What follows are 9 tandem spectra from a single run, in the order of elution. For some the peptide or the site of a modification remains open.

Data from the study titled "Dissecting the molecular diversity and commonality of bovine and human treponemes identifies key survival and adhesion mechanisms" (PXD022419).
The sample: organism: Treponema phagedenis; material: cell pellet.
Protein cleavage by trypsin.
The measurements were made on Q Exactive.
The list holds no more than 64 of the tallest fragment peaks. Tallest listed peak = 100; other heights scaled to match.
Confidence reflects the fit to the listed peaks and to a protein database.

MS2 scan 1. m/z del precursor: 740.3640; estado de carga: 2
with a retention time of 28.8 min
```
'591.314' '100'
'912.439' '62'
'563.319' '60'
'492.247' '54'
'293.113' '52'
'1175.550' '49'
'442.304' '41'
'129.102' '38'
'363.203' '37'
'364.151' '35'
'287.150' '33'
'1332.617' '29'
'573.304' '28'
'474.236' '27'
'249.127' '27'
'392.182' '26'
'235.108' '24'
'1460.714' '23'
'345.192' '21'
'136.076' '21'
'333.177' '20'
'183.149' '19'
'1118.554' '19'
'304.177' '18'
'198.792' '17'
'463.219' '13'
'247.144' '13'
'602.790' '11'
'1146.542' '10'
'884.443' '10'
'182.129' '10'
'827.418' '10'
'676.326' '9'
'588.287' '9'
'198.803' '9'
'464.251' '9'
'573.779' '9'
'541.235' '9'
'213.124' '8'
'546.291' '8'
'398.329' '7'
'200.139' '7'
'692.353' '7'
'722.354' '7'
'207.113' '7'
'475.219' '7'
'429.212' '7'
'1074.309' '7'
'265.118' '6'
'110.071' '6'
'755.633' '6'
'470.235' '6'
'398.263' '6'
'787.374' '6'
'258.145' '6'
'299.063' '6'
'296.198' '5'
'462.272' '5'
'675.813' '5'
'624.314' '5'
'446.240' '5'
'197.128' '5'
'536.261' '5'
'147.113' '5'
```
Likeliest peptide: FRPGSFYGPHGEK via the M+1 peak
Est. probability: 0.99
Also possible: none found
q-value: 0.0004
Marked peaks:
110.07 → imm H
129.10 → y1-18
136.08 → imm Y
147.11 → y1
258.15 → y2-18
287.15 → b2-17
304.18 → b2
333.18 → y3
470.24 → y4
573.78 → b10^2
624.31 → y6
692.35 → b6
787.37 → y7
884.44 → a8
912.44 → b8
1118.55 → a10
1146.54 → b10
1175.55 → y11
1332.62 → b12

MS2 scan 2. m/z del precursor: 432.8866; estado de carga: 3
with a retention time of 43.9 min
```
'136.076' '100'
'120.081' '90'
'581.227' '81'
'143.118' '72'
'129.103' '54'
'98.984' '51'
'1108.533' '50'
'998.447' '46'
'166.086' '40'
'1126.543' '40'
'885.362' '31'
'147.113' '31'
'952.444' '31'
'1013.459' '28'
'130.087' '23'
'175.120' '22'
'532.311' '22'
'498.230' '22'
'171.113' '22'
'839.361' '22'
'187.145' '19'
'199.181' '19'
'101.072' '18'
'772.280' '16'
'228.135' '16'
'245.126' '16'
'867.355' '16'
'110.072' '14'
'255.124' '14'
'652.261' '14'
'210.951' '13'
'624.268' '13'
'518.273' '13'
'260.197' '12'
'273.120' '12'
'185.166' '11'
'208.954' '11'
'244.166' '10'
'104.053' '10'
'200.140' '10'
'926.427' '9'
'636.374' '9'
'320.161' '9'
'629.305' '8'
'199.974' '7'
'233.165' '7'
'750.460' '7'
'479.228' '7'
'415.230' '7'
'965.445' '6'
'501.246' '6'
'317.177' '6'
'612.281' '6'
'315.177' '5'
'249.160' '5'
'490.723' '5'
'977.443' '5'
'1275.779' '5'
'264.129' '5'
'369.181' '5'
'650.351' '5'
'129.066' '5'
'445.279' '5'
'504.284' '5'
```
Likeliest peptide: AVIGSDALSGQIK and a calcium ion in place of two protons (+37.947 Da), position not fixed by the fragments
Est. probability: 0.90
Also possible: none found
Marked peaks:
101.07 → imm Q
129.10 → y1-18
130.09 → y1-17
143.12 → a2
147.11 → y1
171.11 → b2
260.20 → y2
273.12 → internal SGQ
445.28 → y4
498.23 → y10-18^2
532.31 → y5
581.23 → b6
624.27 → a7
652.26 → b7
1013.46 → y10
1108.53 → y11-18
1126.54 → y11

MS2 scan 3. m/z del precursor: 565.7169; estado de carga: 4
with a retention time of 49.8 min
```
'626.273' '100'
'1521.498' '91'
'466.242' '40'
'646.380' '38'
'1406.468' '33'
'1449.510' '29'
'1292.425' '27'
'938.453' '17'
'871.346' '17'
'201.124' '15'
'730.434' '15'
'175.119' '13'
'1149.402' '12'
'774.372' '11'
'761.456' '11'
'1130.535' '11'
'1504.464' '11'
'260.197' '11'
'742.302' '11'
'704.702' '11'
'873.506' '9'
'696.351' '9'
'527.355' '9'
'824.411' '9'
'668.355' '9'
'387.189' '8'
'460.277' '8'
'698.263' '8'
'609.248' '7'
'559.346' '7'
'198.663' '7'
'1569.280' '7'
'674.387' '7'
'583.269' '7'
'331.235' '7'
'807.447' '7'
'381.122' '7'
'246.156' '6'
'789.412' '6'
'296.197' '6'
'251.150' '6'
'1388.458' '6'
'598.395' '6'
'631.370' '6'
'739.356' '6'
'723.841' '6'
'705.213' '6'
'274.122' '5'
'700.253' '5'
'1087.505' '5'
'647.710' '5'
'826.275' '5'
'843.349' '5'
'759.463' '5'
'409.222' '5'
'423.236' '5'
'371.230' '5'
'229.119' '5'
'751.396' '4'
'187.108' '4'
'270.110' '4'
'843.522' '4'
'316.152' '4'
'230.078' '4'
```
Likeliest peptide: LC(+57.02)QAAEDMGYDNDIC(+57.02)GYAR + a calcium ion in place of two protons (+37.947 Da) (site open)
Est. probability: 0.90
Also possible: none found
Marked peaks:
175.12 → y1
201.12 → internal DI-28
229.12 → internal DI
230.08 → internal DN
246.16 → y2
274.12 → b2
381.12 → internal C(+57.02)GY
409.22 → y3
466.24 → y4
609.25 → y5-17
626.27 → y5
739.36 → y6
826.28 → b7
1292.43 → b11
1388.46 → b12-18
1406.47 → b12
1504.46 → b13-17
1521.50 → b13

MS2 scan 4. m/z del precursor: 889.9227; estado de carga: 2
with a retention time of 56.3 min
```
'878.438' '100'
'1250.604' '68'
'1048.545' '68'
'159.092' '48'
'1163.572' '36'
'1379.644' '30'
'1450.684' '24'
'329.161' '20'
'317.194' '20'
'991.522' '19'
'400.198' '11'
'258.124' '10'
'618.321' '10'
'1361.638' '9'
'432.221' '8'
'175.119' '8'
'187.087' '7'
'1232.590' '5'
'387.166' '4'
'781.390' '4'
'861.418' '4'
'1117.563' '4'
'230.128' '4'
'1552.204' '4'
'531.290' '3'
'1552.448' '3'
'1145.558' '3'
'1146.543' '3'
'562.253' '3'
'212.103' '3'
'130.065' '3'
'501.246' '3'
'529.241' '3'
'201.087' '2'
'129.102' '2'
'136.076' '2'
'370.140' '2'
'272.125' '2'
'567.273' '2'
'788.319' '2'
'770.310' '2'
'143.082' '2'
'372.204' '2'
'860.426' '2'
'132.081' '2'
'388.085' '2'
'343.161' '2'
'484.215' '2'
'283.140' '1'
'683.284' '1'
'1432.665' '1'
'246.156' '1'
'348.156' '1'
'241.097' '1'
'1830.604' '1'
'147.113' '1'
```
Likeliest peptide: AAWAESN(+0.98)GLPYSVDAAR
Est. probability: 0.99
Also possible: none found
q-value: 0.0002
Marked peaks:
136.08 → imm Y
143.08 → b2
159.09 → imm W
175.12 → y1
201.09 → internal AE
230.13 → internal AW-28
246.16 → y2
258.12 → internal AW
317.19 → y3
329.16 → b3
348.16 → internal PYS
372.20 → a4
387.17 → internal WAE
400.20 → b4
432.22 → y4
501.25 → a5
529.24 → b5
531.29 → y5
562.25 → internal PYSVD
618.32 → y6
770.31 → b8-18
781.39 → y7
788.32 → b8
860.43 → y8-18
861.42 → y8-17
878.44 → y8
991.52 → y9
1048.55 → y10
1145.56 → y11-18
1146.54 → y11-17
1163.57 → y11
1232.59 → y12-18
1250.60 → y12
1361.64 → y13-18
1379.64 → y13
1432.67 → y14-18
1450.68 → y14

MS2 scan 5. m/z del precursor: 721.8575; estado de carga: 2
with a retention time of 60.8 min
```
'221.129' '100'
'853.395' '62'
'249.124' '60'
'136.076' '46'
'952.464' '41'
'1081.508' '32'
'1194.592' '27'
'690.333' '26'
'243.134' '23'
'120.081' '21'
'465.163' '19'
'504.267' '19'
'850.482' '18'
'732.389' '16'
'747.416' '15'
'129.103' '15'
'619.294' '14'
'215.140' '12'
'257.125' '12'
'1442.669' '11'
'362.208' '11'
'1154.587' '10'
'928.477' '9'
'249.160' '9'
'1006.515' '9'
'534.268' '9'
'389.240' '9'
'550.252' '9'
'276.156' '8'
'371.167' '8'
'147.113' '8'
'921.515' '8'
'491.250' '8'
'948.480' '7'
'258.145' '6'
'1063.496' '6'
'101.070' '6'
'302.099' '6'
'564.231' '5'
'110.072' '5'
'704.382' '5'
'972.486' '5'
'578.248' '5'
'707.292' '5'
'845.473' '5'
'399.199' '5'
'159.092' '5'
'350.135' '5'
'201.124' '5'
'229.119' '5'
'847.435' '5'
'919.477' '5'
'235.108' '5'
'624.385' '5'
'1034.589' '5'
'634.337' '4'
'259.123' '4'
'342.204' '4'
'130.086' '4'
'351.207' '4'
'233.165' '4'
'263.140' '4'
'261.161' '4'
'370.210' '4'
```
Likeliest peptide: TFLEVYAN(+0.98)DIEK
Est. probability: 0.99
Also possible: none found
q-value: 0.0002
Marked peaks:
120.08 → imm F
129.10 → y1-18
130.09 → y1-17
136.08 → imm Y
147.11 → y1
201.12 → internal EV-28
215.14 → internal LE-28
221.13 → a2
229.12 → internal EV
233.17 → internal FL-28
235.11 → internal YA
243.13 → internal LE
249.12 → b2
258.15 → y2-18
261.16 → internal FL
263.14 → internal VY
276.16 → y2
302.10 → internal AN(+0.98)D
342.20 → internal LEV
350.14 → internal YAN(+0.98)
362.21 → b3
389.24 → y3
465.16 → internal YAN(+0.98)D
491.25 → b4
504.27 → y4
619.29 → y5
690.33 → y6
853.40 → y7
952.46 → y8
1063.50 → y9-18
1081.51 → y9
1194.59 → y10

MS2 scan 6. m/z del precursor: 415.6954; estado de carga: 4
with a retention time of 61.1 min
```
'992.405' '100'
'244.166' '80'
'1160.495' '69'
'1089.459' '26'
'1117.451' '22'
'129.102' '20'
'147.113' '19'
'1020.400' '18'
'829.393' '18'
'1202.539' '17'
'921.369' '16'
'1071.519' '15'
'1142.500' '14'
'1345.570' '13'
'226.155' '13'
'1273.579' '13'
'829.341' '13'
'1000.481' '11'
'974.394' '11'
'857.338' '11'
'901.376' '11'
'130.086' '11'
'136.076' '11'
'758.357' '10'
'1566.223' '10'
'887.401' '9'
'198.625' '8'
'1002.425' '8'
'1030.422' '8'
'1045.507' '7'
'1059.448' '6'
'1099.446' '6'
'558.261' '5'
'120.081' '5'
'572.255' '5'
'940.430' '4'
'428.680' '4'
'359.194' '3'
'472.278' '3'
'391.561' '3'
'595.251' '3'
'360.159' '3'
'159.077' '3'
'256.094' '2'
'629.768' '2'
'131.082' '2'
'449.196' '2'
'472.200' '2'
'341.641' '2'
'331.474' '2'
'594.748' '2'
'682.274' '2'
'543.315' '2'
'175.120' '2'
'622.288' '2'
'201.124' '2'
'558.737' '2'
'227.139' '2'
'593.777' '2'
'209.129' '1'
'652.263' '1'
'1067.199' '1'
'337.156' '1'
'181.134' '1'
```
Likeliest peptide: ASDIEGVFYPAIDPK with a calcium ion in place of two protons (+37.947 Da); the site is not settled
Est. probability: 0.90
Also possible: none found
Marked peaks:
120.08 → imm F
129.10 → y1-18
130.09 → y1-17
131.08 → a2
136.08 → imm Y
147.11 → y1
159.08 → b2
226.16 → y2-18
227.14 → y2-17
244.17 → y2
256.09 → b3-18
359.19 → y3
472.28 → y4
543.32 → y5
829.34 → a8
857.34 → b8
992.41 → a9
1020.40 → b9
1089.46 → a10
1099.45 → b10-18
1117.45 → b10
1273.58 → y11

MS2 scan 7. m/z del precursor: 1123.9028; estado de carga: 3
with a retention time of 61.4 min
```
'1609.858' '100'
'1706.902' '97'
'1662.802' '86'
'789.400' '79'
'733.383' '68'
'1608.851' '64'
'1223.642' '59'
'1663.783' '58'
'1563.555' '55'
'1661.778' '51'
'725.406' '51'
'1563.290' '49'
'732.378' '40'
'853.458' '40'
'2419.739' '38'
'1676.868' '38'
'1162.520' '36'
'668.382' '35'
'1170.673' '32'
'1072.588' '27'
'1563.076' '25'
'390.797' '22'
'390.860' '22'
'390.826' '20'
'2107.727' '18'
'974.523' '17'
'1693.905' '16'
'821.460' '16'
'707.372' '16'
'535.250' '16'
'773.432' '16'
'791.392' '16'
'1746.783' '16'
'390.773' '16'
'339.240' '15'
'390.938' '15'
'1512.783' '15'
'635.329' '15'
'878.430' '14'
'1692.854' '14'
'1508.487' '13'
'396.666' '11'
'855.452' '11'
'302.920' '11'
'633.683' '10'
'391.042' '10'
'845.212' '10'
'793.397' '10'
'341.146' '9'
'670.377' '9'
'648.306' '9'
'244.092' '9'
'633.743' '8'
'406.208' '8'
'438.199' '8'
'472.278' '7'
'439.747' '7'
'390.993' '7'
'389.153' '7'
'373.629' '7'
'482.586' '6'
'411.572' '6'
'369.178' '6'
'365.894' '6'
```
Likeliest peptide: GLVTEPLKEYC(+57.02)EQNPPPNEVVAIGPPIM(+15.99)MK via the M+3 peak
Est. probability: 0.35
Also possible: GLVTEPLKEYC(+57.02)EQNPPPNEVVAIGPPIMM(+15.99)K via the M+3 peak [0.25]
Marked peaks under the best match:
339.24 → internal PLK
341.15 → internal PNE
406.21 → internal NPPP
438.20 → internal PPNE
535.25 → internal PPPNE
635.33 → y5
668.38 → y6-64
725.41 → y7-64
732.38 → y6
733.38 → y6 isotope
789.40 → y7
821.46 → y16-64^2
853.46 → y16^2
1072.59 → y10
1608.85 → y15
1609.86 → y15 isotope
1661.78 → b14

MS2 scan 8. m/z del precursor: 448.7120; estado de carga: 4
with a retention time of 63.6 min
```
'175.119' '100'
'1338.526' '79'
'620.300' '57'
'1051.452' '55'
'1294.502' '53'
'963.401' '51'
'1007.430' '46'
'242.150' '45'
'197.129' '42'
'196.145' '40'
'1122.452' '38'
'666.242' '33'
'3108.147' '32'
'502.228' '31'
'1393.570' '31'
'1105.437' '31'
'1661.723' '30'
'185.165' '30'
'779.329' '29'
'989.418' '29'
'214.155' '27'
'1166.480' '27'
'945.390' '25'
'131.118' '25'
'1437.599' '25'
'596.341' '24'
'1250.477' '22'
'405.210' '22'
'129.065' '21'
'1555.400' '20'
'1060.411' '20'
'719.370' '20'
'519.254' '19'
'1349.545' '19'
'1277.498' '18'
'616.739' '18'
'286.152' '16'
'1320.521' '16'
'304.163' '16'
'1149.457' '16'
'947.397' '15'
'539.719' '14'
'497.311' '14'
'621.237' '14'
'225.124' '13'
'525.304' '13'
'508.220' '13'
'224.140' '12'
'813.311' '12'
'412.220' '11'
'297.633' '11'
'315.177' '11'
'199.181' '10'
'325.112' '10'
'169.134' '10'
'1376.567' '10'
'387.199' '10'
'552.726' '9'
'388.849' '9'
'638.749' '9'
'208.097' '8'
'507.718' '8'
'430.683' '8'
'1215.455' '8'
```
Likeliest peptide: IQIVGDDFFVTNTER and a calcium ion in place of two protons (+37.947 Da), position not fixed by the fragments
Est. probability: 0.90
Also possible: none found
Marked peaks:
175.12 → y1
214.16 → a2
224.14 → b2-18
225.12 → b2-17
242.15 → b2
286.15 → y2-18
304.16 → y2
387.20 → y3-18
405.21 → y3
502.23 → y4-17
519.25 → y4
620.30 → y5
719.37 → y6
779.33 → b7
1149.46 → y9-17
1166.48 → y9
1320.52 → y11-18
1338.53 → y11
1437.60 → y12
1661.72 → y14-17

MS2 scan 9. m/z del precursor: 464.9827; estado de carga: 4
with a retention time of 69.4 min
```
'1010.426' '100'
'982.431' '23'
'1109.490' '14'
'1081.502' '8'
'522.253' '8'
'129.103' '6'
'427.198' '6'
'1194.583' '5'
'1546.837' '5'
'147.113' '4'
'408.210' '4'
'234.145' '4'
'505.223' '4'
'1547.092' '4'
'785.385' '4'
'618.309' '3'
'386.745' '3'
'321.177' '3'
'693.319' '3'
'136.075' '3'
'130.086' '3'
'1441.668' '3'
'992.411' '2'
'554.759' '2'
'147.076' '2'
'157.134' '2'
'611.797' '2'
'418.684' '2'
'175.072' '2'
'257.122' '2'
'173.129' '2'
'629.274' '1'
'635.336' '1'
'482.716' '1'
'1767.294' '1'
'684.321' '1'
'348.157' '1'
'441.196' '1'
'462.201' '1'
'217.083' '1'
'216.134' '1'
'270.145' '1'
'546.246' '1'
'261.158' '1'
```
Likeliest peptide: SSLAIGQWEVILNSSSK with a calcium ion in place of two protons (+37.947 Da); the site is not settled
Est. probability: 0.90
Also possible: none found
Marked peaks:
129.10 → y1-18
130.09 → y1-17
147.08 → a2
147.11 → y1
175.07 → b2
216.13 → y2-18
234.15 → y2
270.15 → b3-18
321.18 → y3
408.21 → y4
505.22 → y5-17
522.25 → y5
618.31 → y6-17
635.34 → y6
684.32 → y12-18^2
693.32 → y12^2
785.39 → y14^2
982.43 → a9
992.41 → b9-18
1010.43 → b9
1081.50 → a10
1109.49 → b10